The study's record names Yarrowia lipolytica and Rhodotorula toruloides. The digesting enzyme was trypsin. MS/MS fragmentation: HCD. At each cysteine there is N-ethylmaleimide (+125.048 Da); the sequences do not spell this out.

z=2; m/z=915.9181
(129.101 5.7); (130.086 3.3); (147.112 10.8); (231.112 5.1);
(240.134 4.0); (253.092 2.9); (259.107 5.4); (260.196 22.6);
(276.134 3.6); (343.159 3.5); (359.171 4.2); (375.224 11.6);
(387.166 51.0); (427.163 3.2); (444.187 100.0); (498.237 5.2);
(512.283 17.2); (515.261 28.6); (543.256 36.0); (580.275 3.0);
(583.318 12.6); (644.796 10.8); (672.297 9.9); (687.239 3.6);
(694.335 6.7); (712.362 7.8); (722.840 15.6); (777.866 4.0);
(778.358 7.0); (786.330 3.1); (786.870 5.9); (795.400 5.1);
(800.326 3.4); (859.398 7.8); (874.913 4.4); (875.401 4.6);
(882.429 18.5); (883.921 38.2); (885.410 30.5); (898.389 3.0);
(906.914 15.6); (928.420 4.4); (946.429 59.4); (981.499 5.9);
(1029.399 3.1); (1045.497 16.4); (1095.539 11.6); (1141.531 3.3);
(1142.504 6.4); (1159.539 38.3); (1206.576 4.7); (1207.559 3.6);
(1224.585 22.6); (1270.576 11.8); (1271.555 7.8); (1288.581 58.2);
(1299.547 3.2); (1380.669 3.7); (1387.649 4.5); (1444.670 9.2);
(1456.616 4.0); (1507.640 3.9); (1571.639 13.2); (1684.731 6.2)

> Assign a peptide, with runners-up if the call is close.
[Gln->pyro-Glu]-QFQGVENVSM[Oxidation]EAHDLK
Probability: 99%
Lower-ranked matches: none found

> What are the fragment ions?
y1 at 147.112 | y2 at 260.196 | y3 at 375.224 | y4 at 512.283 | y5 at 583.318 | y6 at 712.362 | y7 at 859.398 | y8 at 946.429 | y9 at 1045.497 | y10 at 1159.539 | y10^2+ at 580.275 | y11 at 1288.581 | y11^2+ at 644.796 | y12 at 1387.649 | y12^2+ at 694.335 | y13 at 1444.670 | y13^2+ at 722.840 | y14^2+ at 786.870 | b2 at 259.107 | b3 at 387.166 | b4 at 444.187 | b5 at 543.256 | b6 at 672.297 | b8 at 885.410 | b13 at 1456.616 | b14 at 1571.639 | b15 at 1684.731 | y1-H2O at 129.101 | y1-NH3 at 130.086 | y7-CH4SO at 795.400 | y8-CH4SO at 882.429 | y8-H2O at 928.420 | y9-CH4SO at 981.499 | y10-CH4SO at 1095.539 | y10-H2O at 1141.531 | y10-NH3 at 1142.504 | y11-CH4SO at 1224.585 | y11-H2O at 1270.576 | y11-NH3 at 1271.555 | y13-CH4SO at 1380.669 | y14-H2O^2+ at 777.866 | y14-NH3^2+ at 778.358 | b4-NH3 at 427.163 | b14-CH4SO at 1507.640 | a2 at 231.112 | a3 at 359.171 | a5 at 515.261 | parent-CH4SO^2+ at 883.921 | parent-H2O^2+ at 906.914 | int(HD) at 253.092 | int(FQ) at 276.134 | int(VEN) at 343.159

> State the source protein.
Cytosol aminopeptidase family, catalytic domain-domain containing protein (AAT19DRAFT_12096, A0A2T0AFA6, Rhodotorula toruloides), residues 218 to 233; number of other genes with the same peptide: 1.

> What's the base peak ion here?
You are looking at b4 at m/z 444.187, which corresponds to the first 4 residues (QFQG), charge 1+.

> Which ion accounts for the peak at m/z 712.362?
m/z 712.362 is y6: the last 6 residues (EAHDLK), charge 1+.